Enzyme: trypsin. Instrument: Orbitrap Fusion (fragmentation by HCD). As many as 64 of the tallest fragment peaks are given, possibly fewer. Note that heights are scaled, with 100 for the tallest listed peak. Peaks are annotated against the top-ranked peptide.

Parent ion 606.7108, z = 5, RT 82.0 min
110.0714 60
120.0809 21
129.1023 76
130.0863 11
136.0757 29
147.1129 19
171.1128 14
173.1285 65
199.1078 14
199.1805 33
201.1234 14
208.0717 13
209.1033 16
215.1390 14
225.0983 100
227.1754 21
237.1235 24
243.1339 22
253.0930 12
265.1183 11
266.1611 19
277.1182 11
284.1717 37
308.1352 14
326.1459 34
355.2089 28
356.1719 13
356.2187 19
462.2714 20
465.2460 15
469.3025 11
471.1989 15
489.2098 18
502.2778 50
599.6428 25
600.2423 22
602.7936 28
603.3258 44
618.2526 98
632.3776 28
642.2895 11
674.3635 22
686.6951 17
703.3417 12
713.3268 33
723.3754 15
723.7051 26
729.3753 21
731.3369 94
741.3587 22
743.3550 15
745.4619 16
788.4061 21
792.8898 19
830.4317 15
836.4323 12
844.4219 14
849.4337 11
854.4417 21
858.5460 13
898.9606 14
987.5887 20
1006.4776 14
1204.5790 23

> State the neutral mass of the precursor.
The neutral mass is 3028.518 Da, from (m/z − 1.00728) × 5.

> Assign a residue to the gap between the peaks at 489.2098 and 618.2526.
A gap of 129.0428 fits glutamate (E), residue mass 129.0426.

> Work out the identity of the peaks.
110.0714  imm H
120.0809  imm F
129.1023  y1-18
130.0863  y1-17
136.0757  imm Y
147.1129  y1
171.1128  internal PT-28
199.1078  internal PT
199.1805  internal LI-28
209.1033  internal AH
215.1390  internal EL-28
225.0983  b2
227.1754  internal LI
237.1235  internal TY-28
243.1339  internal EL
253.0930  internal HD
265.1183  internal TY
266.1611  y2-18
277.1182  internal EF
284.1717  y2
308.1352  b3-18
326.1459  b3
355.2089  y3
356.1719  internal FAH
356.2187  internal ELI
465.2460  internal LHDV
471.1989  b4-18
489.2098  b4
502.2778  y4
599.6428  y16^3
600.2423  b5-18
602.7936  y11^2
603.3258  y5
618.2526  b5
674.3635  y6
703.3417  a6
713.3268  b6-18
729.3753  y19^3
731.3369  b6
743.3550  b12^2
788.4061  y7
792.8898  b13^2
830.4317  y15^2
844.4219  b7
849.4337  b14^2
898.9606  y16^2
1006.4776  y9
1204.5790  y11

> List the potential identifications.
1) SHTYELIEFLHDVIKPTSMNATFAHK (firm, 99%)

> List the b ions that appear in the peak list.
b2, b3, b4, b5, b6, b7, b12, b13 and b14.